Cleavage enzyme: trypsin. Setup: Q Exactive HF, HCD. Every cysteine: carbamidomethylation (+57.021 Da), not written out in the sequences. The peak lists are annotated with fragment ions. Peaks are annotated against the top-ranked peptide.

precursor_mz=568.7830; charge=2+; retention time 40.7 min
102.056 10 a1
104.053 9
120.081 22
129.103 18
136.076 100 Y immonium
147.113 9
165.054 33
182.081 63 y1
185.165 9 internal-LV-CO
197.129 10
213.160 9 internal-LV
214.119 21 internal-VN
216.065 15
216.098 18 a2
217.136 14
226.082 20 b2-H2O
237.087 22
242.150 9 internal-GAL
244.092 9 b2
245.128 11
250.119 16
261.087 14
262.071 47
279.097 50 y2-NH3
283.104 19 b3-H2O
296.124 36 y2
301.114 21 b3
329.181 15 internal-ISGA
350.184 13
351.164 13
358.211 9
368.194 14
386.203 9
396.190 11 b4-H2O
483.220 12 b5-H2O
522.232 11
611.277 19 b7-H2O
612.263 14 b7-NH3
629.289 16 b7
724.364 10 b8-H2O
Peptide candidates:
  ENGISGALVNY: 99%
Elemental formula: C49H77N13O18
Calculated monoisotopic mass: 1135.5510 Da
Share of listed intensity explained: 62%
Backbone bonds with an ion: 5 of 10
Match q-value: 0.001
Peptide ends: one end was not made by the enzyme
Order not fixed by the main ion series: E1-N2, I4-A7, L8-V9